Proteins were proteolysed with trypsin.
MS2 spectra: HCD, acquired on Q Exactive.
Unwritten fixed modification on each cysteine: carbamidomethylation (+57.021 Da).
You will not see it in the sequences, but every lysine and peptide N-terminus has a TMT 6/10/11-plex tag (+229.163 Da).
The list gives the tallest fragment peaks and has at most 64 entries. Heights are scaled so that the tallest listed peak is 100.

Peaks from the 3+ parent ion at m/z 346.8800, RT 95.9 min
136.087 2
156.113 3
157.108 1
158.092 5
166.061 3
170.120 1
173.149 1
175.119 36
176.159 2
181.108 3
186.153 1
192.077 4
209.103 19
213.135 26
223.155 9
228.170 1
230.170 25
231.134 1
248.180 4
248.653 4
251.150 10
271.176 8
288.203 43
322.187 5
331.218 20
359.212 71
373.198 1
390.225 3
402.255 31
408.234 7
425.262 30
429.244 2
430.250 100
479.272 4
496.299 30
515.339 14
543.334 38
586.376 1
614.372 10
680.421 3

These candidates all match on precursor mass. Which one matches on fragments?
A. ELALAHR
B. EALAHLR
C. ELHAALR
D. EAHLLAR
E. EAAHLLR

B, sequence EALAHLR.

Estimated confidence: 0.98
Peaks accounted for: {"y1-H2O": 157.108, "y1-NH3": 158.092, "y1": 175.119, "internal AH-CO": 181.108, "internal AH": 209.103, "y3++": 213.135, "internal HL-CO": 223.155, "whole tag": 230.170, "y4++": 248.653, "internal HL": 251.150, "y2-NH3": 271.176, "y2": 288.203, "internal LAH": 322.187, "a1": 331.218, "b1": 359.212, "a2": 402.255, "y3-NH3": 408.234, "y3": 425.262, "b2": 430.250, "y4-NH3": 479.272, "y4": 496.299, "a3": 515.339, "b3": 543.334, "a4": 586.376, "b4": 614.372, "y6": 680.421}